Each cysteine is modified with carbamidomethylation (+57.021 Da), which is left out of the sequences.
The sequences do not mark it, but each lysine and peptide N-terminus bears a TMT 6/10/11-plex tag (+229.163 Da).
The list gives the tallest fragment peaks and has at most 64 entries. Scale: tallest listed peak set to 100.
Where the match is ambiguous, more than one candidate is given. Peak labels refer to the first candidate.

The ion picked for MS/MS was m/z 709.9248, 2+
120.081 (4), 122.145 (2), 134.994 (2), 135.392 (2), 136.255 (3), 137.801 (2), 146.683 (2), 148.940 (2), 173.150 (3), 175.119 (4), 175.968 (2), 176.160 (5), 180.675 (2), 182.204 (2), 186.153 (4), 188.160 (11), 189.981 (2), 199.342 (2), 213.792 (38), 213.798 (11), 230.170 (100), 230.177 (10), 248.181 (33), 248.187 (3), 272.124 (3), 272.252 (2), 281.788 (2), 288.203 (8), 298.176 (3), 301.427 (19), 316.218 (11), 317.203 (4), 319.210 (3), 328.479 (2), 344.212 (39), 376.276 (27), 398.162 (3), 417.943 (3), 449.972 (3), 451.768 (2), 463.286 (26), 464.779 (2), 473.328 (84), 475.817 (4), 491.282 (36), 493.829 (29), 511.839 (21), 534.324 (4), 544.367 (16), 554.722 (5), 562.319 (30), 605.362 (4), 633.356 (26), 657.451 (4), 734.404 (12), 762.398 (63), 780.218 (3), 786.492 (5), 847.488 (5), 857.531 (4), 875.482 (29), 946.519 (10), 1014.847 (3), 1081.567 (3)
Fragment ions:
whole tag 230.170
y2 473.328
b5 762.398
b1 344.212
b2 491.282
b3 562.319
b6 875.482
y1 376.276
a2 463.286
b4 633.356
y3 544.367
a5 734.404
a1 316.218
b7 946.519
a6 847.488
y5 786.492
imm(F) 120.081
a3 534.324
y6 857.531
a4 605.362
y4 657.451
internal AAE 272.124
Suggested sequence: NFAAELAPK (confidence 0.99)
Chemical formula: C60[13C]8H109N13[15N]2O17; Theoretical neutral mass: 1417.8335 Da; Precursor error: +1.1 ppm; Explained intensity: 66%; Cleavages seen: 8 of 8; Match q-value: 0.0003; Source protein: Dehydrogenase/reductase SDR family member 4 (Dhrs4, Q99LB2); Residues: 196-204; Protein's organism: Mus musculus; Neutral mass: 1417.835 Da; Residues whose order the peaks leave open: none

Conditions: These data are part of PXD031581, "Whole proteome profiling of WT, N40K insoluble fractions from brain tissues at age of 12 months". Derived from Mus musculus. The sample: run type: fraction series; material: hippocampus; time: 12 months of age; extract: RIPA-insoluble fraction (8 M urea, 2% SDS); tmt mix: wild type and N40K transgenic; fraction: 15. Enzyme: trypsin. Setup: Q Exactive HF, HCD.